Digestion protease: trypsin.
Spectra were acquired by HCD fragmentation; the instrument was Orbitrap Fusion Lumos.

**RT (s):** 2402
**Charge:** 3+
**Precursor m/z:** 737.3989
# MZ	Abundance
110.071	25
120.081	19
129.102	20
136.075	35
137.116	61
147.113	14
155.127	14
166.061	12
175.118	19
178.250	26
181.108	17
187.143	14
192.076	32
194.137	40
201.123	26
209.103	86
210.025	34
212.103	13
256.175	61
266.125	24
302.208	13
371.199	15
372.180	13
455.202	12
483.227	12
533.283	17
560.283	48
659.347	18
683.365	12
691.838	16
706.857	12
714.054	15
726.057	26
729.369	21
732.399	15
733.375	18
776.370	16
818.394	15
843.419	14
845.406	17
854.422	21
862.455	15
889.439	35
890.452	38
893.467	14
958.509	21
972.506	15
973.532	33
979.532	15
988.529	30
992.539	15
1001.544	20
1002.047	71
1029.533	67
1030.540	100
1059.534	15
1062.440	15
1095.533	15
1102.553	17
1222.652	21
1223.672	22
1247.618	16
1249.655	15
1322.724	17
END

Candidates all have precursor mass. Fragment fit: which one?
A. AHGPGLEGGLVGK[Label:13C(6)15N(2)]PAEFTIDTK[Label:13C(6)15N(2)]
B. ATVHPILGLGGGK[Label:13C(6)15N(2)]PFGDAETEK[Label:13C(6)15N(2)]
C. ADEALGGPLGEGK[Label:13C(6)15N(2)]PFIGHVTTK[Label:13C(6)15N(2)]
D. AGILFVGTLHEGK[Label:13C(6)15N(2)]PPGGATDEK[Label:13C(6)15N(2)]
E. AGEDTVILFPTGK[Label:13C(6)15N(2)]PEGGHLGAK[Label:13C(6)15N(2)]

A - AHGPGLEGGLVGK[Label:13C(6)15N(2)]PAEFTIDTK[Label:13C(6)15N(2)].

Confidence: 99%
Labelled peaks:
b2	209.10
y9	1029.53
y1-H2O	137.12
y2	256.18
b10	889.44
b11	988.53
imm H	110.07
b3	266.13
y11	1222.65
y20(2+)	1001.54
imm F	120.08
a2	181.11
b6	533.28
b9	776.37
y6	732.40
y3	371.20
y20-H2O(2+)	992.54
y1	155.13
int. GPG	212.10